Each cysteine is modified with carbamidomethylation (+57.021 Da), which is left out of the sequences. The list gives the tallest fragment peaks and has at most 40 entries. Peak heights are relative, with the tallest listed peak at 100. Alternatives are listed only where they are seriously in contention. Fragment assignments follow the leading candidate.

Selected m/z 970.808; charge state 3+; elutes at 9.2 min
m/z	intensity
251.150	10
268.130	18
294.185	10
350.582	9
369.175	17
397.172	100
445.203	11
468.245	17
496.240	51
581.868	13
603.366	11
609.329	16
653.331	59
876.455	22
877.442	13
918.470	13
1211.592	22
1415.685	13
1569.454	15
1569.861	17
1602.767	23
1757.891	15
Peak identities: 294.185 = y2 +FK; 876.455 = y8; 1602.767 = y14; 268.130 = b3 +LN[Ammonia-loss]G; 397.172 = b4 +E; 496.240 = b5 +V; 609.329 = b6 +I; 369.175 = a4; 468.245 = a5; 251.150 = internal HL
Putative IDs:
1) LN[Ammonia-loss]GEVIEDGVIWPDTYHLPLGEDAFK - 40%

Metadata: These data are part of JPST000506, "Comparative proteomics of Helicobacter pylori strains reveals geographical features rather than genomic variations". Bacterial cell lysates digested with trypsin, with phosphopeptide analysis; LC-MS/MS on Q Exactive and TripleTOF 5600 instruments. Recorded for this sample: organism: Helicobacter pylori. The sample was digested using trypsin.